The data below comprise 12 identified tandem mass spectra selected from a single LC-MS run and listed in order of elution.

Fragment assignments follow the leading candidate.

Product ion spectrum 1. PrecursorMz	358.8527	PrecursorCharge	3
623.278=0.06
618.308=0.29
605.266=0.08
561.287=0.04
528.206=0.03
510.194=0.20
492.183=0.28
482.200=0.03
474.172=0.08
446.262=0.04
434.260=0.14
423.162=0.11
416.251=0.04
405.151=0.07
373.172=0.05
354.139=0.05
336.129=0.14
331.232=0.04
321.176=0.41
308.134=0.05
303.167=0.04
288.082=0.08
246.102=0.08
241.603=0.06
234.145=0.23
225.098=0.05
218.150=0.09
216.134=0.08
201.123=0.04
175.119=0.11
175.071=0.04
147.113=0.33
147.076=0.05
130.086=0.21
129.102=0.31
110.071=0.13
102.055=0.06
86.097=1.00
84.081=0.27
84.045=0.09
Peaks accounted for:
147.113 y1 +K
234.145 y2 +S
321.176 y3 +S
434.260 y4 +L
354.139 b3 +ESH
528.206 b5 +SS
129.102 y1-H2O
130.086 y1-NH3
216.134 y2-H2O
303.167 y3-H2O
416.251 y4-H2O
336.129 b3-H2O
423.162 b4-H2O
510.194 b5-H2O
623.278 b6-H2O
102.055 a1
147.076 internal SS-CO
175.071 internal SS
201.123 internal SL
225.098 internal SH
84.045 imm. E-H2O
84.081 imm. K-NH3
86.097 imm. L/I
110.071 imm. H
Interpretation: ESHSSLLSSK (confident)
Modified residues: none
Precursor mass error: +0.9 ppm

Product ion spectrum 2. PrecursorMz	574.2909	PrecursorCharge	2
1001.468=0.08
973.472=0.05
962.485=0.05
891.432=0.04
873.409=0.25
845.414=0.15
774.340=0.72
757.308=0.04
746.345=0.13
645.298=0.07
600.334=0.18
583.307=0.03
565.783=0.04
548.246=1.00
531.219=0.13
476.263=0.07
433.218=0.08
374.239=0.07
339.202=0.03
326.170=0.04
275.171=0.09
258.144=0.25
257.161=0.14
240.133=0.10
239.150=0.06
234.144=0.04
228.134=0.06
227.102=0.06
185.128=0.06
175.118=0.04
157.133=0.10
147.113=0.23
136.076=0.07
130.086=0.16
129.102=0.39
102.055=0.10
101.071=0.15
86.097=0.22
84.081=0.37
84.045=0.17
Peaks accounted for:
147.113 y1 +K
275.171 y2 +Q
374.239 y3 +V
600.334 y5 +PE
433.218 b3 +RFE
548.246 b4 +D
645.298 b5 +P
774.340 b6 +E
873.409 b7 +V
1001.468 b8 +Q
129.102 y1-H2O
130.086 y1-NH3
257.161 y2-H2O
258.144 y2-NH3
583.307 y5-NH3
531.219 b4-NH3
757.308 b6-NH3
746.345 a6
845.414 a7
973.472 a8
227.102 internal PE
228.134 internal VQ
326.170 internal PEV
84.045 imm. E-H2O
84.081 imm. K-NH3
101.071 imm. Q
102.055 imm. E
Interpretation: RFEDPEVQK (confident)
Modified residues: none
Precursor mass error: +0.3 ppm

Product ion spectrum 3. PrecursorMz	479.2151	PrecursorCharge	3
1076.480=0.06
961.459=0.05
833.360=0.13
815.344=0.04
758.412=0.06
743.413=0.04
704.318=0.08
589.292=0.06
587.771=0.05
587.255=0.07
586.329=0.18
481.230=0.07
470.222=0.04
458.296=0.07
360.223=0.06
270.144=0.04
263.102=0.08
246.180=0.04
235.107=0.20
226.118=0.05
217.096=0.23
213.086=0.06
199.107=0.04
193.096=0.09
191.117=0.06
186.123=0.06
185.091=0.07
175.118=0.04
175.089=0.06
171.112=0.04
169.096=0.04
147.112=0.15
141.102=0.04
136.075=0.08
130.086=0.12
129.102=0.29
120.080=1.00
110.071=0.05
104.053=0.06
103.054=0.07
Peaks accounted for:
147.112 y1 +K
246.180 y2 +V
360.223 y3 +N
589.292 y5 +ND
704.318 y6 +D
833.360 y7 +E
961.459 y8 +K
481.230 y8++
1076.480 y9 +D
263.102 b2 +FD
129.102 y1-H2O
130.086 y1-NH3
815.344 y7-H2O
235.107 a2
185.091 internal DP-CO
213.086 internal DP
470.222 internal PDKE
120.080 imm. F
Interpretation: FDPDKEDNDNVK (confident)
Modified residues: none
Precursor mass error: -2.0 ppm

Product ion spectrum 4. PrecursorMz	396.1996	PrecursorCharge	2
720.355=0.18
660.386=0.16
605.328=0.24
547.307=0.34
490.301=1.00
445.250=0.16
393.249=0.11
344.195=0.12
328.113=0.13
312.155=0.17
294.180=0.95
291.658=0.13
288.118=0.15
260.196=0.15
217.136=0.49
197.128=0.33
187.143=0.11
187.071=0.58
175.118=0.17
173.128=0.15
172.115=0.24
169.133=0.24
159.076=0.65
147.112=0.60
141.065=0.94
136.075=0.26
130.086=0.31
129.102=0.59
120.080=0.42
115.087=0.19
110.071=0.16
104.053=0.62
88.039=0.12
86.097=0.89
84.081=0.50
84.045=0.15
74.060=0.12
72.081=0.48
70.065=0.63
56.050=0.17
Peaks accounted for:
147.112 y1 +K
294.180 y2 +F
393.249 y3 +V
490.301 y4 +P
605.328 y5 +D
720.355 y6 +D
187.071 b2 +AD
129.102 y1-H2O
130.086 y1-NH3
159.076 a2
169.133 internal PV-CO
197.128 internal PV
312.155 internal DPV
328.113 internal DDP
344.195 internal PVF
70.065 imm. P
72.081 imm. V
84.081 imm. K-NH3
88.039 imm. D
120.080 imm. F
Interpretation: ADDPVFK (confident)
Modified residues: none
Precursor mass error: -1.9 ppm

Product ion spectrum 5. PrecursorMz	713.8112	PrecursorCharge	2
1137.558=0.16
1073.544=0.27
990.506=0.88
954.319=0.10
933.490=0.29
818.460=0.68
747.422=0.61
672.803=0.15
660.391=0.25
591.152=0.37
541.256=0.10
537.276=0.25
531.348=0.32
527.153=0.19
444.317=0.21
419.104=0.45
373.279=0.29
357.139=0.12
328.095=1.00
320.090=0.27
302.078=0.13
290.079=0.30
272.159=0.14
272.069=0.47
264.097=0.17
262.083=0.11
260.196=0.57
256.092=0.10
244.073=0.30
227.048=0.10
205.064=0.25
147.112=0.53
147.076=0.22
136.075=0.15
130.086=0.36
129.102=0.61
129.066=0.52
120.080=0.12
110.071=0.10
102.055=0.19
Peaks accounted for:
147.112 y1 +K
260.196 y2 +L
373.279 y3 +L
444.317 y4 +A
531.348 y5 +S
660.391 y6 +E
747.422 y7 +S
818.460 y8 +A
933.490 y9 +D
990.506 y10 +G
290.079 b2 +EC(cam)
129.102 y1-H2O
130.086 y1-NH3
1073.544 y11-CH4SO
272.069 b2-H2O
419.104 b3-H2O
591.152 b5-H2O
102.055 a1
262.083 a2
205.064 internal M(ox)G
272.159 internal SAL
320.090 internal M(ox)GD
Interpretation: EC(cam)M(ox)GDASESALLK (confident)
Modified residues: carbamidomethylation on C2 and oxidation on M3
Precursor mass error: -2.6 ppm

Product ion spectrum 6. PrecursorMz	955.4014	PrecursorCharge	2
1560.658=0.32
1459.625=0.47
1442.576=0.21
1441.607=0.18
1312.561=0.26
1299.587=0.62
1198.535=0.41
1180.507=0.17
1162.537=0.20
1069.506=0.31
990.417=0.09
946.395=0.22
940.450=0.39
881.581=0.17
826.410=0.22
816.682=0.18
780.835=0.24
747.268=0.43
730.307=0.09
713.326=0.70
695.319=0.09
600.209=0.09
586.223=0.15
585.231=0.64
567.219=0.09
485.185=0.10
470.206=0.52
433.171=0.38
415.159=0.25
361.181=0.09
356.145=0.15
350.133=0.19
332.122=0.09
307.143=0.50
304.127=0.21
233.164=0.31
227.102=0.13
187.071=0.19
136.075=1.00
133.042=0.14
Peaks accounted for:
307.143 y2 +C(cam)K
470.206 y3 +Y
585.231 y4 +D
713.326 y5 +K
826.410 y6 +I
940.450 y7 +N
1069.506 y8 +E
1198.535 y9 +E
1299.587 y10 +T
1459.625 y11 +C(cam)
730.307 y11++
1560.658 y12 +T
780.835 y12++
187.071 b2 +EG
350.133 b3 +Y
567.219 y4-H2O
695.319 y5-H2O
1441.607 y11-H2O
1442.576 y11-NH3
332.122 b3-H2O
433.171 b4-H2O
946.395 precursor-H2O++
133.042 imm. C(cam)
136.075 imm. Y
Interpretation: EGYTC(cam)TEENIKDYC(cam)K (confident)
Modified residues: carbamidomethylation on C5 and carbamidomethylation on C14
Precursor mass error: +0.7 ppm

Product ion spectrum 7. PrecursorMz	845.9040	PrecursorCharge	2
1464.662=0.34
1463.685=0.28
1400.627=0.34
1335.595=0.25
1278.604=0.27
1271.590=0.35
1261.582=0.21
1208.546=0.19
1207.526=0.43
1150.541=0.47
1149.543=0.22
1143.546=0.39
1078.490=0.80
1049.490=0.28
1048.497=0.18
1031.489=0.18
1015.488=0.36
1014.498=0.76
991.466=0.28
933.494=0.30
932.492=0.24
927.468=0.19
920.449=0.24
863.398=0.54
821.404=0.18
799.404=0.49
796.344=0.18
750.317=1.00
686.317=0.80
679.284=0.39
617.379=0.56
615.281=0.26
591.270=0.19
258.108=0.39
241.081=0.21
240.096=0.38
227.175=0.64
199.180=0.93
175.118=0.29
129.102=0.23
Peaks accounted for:
175.118 y1 +R
679.284 y5
750.317 y6 +A
863.398 y7 +I
991.466 y8 +Q
1078.490 y9 +S
1207.526 y10 +E
1335.595 y11 +Q
1464.662 y12 +E
227.175 b2 +IL
615.281 y5-CH4SO
686.317 y6-CH4SO
799.404 y7-CH4SO
927.468 y8-CH4SO
1014.498 y9-CH4SO
1271.590 y11-CH4SO
1400.627 y12-CH4SO
199.180 a2
Interpretation: ILEQESQIANM(ox)ENR (confident)
Modified residues: oxidation on M11
Precursor mass error: -3.4 ppm

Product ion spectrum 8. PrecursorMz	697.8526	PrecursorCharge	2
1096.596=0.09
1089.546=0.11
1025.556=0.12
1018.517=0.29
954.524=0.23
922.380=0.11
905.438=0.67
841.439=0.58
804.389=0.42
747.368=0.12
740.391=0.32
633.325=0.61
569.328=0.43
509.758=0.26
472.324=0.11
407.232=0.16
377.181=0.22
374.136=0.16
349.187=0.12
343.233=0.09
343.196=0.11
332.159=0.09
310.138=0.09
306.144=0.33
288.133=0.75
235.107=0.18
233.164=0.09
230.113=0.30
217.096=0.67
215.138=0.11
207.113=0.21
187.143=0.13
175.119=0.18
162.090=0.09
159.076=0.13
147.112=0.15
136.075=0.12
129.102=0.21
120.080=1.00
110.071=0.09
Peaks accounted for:
147.112 y1 +K
407.232 y3 +M(ox)L
633.325 y5 +PE
747.368 y6 +N
804.389 y7 +G
905.438 y8 +T
1018.517 y9 +L
235.107 b2 +FS
306.144 b3 +A
377.181 b4 +A
129.102 y1-H2O
343.233 y3-CH4SO
569.328 y5-CH4SO
740.391 y7-CH4SO
841.439 y8-CH4SO
954.524 y9-CH4SO
1025.556 y10-CH4SO
1096.596 y11-CH4SO
217.096 b2-H2O
288.133 b3-H2O
207.113 a2
349.187 a4
159.076 internal SA
187.143 internal LT-CO
215.138 internal LT
230.113 internal SAA
343.196 internal SAAL
374.136 internal PEM(ox)
120.080 imm. F
Interpretation: FSAALTGNPEM(ox)LK (confident)
Modified residues: oxidation on M11
Precursor mass error: -0.4 ppm

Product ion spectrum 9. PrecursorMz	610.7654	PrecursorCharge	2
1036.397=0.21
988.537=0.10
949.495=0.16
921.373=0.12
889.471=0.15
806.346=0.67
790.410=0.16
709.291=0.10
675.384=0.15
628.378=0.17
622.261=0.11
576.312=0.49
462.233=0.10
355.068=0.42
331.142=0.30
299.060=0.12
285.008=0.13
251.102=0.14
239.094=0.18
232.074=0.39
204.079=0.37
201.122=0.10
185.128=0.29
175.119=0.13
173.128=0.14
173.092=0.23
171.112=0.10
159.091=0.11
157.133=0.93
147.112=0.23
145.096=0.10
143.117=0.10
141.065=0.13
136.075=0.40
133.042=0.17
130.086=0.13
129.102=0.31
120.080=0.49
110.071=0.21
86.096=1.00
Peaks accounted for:
147.112 y1 +K
462.233 y3 +WE
622.261 y4 +C(cam)
709.291 y5 +S
806.346 y6 +P
921.373 y7 +D
1036.397 y8 +D
185.128 b2 +AL
129.102 y1-H2O
130.086 y1-NH3
157.133 a2
86.096 imm. L/I
133.042 imm. C(cam)
159.091 imm. W
Interpretation: ALDDPSC(cam)WEK (confident)
Modified residues: carbamidomethylation on C7
Precursor mass error: -1.4 ppm
Likely also present: C(cam)AVVDVPFGGAK, 2+, precursor 610.31. Ions: b2 232.074, b3 331.142, y6 576.312, y7 675.384, y8 790.410, y9 889.471, y10 988.537

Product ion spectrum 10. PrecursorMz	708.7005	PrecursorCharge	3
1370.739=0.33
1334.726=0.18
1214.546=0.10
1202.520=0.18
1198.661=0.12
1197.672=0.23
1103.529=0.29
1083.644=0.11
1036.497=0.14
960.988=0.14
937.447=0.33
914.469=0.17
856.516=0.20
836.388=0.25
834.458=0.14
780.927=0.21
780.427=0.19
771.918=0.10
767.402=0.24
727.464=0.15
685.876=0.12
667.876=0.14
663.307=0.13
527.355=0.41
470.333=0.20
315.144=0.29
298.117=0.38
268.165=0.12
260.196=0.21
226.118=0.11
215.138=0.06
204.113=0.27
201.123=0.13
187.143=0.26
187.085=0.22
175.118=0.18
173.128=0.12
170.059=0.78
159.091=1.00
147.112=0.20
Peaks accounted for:
147.112 y1 +K
260.196 y2 +I
187.143 y3++ +L
470.333 y4 +P
527.355 y5 +G
727.464 y7 +TV
856.516 y8 +E
1083.644 y10 +NI
1197.672 y11 +N
1334.726 y12 +H
667.876 y12++
780.427 y14++ +PQ
315.144 b2 +WQ
771.918 y14-NH3++
960.988 y17-NH3++
298.117 b2-NH3
173.128 internal TV-CO
201.123 internal TV
226.118 internal PQ
268.165 internal GPL
159.091 imm. W
780.927 y14++ 13C
Interpretation: WQYSPQHNNIETVGPLIK (confident)
Modified residues: none
Precursor mass error: -0.1 ppm

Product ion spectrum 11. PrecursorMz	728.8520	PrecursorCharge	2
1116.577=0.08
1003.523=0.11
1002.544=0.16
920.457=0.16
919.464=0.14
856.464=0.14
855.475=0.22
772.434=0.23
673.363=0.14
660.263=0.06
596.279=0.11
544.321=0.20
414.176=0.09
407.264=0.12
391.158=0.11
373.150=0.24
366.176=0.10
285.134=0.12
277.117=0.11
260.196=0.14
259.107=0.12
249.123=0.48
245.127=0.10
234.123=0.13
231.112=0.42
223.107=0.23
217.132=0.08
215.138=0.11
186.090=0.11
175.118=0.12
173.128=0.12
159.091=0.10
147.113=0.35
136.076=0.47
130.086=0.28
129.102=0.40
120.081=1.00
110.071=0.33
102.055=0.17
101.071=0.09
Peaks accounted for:
147.113 y1 +K
260.196 y2 +L
407.264 y3 +F
544.321 y4 +H
673.363 y5 +E
772.434 y6 +V
919.464 y7 +M(ox)
277.117 b2 +EF
391.158 b3 +N
129.102 y1-H2O
130.086 y1-NH3
1116.577 y9-CH4SO
259.107 b2-H2O
373.150 b3-H2O
102.055 a1
249.123 a2
285.134 internal HF
366.176 internal VEH
414.176 internal EHF
110.071 imm. H
120.081 imm. F
Interpretation: EFNFM(ox)VEHFLK (confident)
Modified residues: oxidation on M5
Precursor mass error: +2.6 ppm

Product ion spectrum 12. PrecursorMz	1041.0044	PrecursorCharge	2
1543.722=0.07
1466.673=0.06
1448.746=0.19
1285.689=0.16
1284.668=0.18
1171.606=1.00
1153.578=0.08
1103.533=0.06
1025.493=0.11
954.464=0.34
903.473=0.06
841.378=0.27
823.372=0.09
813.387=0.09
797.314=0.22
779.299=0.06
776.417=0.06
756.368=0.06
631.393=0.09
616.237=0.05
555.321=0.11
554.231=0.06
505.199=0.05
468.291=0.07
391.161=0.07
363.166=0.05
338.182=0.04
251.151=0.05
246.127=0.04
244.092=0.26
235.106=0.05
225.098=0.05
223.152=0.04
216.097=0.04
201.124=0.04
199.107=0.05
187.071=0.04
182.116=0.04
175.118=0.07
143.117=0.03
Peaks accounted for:
468.291 y4
555.321 y5 +S
1171.606 y11
244.092 b3 +AGD
391.161 b4 +F
505.199 b6 +GG
797.314 b8 +EY
201.124 y2-NH3
1153.578 y11-H2O
616.237 b7-H2O
779.299 b8-H2O
216.097 a3
363.166 a4
187.071 internal GE
199.107 internal PT
223.152 internal HI-CO
225.098 internal SH
251.151 internal HI
338.182 internal SHI
Interpretation: AGDFGGEYLPTAFEASHIAK (fairly confident)
Modified residues: none
Precursor mass error: +2.0 ppm

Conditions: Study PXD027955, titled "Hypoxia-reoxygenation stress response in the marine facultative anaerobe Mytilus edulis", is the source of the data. The origin of the sample is Mytilus edulis. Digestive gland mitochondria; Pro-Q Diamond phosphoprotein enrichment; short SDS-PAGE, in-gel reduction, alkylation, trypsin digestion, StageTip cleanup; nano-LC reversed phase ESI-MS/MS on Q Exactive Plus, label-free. Sample details: material: digestive gland mitochondria; extract: phosphoprotein enrichment; treatment: normoxic control. Enzyme used for proteolysis: trypsin.